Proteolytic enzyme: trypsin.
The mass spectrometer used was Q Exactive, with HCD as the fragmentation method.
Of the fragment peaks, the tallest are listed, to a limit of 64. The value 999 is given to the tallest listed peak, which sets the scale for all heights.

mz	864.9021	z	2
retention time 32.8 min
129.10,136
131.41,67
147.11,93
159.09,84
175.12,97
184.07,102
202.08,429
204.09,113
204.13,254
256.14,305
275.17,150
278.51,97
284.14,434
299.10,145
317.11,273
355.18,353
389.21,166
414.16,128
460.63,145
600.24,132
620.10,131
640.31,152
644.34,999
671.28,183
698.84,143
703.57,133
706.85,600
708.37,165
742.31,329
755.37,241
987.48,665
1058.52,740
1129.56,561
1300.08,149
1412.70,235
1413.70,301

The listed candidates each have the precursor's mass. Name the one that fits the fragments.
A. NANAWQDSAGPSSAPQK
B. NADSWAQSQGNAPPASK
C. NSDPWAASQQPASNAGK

Candidate C: NSDPWAASQQPASNAGK.

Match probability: 99%
Assigned peaks:
- 129.10: y1-H2O
- 147.11: y1
- 159.09: imm W
- 184.07: b2-H2O
- 202.08: b2
- 204.13: y2
- 256.14: internal PW-CO
- 275.17: y3
- 284.14: internal PW
- 299.10: b3-H2O
- 317.11: b3
- 355.18: internal PWA
- 389.21: y4
- 414.16: b4
- 600.24: b5
- 644.34: y7
- 671.28: b6
- 706.85: y14^2
- 742.31: b7
- 755.37: y8-NH3
- 987.48: y10
- 1058.52: y11
- 1129.56: y12
- 1412.70: y14
- 1413.70: y14+i